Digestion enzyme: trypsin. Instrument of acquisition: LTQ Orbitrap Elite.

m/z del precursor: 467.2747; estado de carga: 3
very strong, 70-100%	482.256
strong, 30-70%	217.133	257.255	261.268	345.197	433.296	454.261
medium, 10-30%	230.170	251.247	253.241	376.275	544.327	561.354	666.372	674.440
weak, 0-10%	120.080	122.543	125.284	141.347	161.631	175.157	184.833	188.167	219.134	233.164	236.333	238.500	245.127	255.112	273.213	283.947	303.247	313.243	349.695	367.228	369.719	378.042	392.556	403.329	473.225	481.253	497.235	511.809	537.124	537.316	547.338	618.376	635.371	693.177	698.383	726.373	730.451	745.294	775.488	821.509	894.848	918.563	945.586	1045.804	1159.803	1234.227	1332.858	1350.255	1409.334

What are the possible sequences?
(tmt)-DHPFLQGK(tmt)
ID confidence: high

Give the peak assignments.
imm(F) at 120.080, internal-PF-CO at 217.133, tag ion at 230.170, internal-PF at 245.127, b1 at 345.197, y1 at 376.275, y2 at 433.296, a2 at 454.261, b2 at 482.256, y3-NH3 at 544.327, y3 at 561.354, y4 at 674.440, a4 at 698.383, b4 at 726.373, y5 at 821.509, y6 at 918.563

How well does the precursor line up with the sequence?
The calculated value is m/z 467.2748, and the resulting error is -0.2 ppm.

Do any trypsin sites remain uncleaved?
None.

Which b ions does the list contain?
b1, b2 and b4.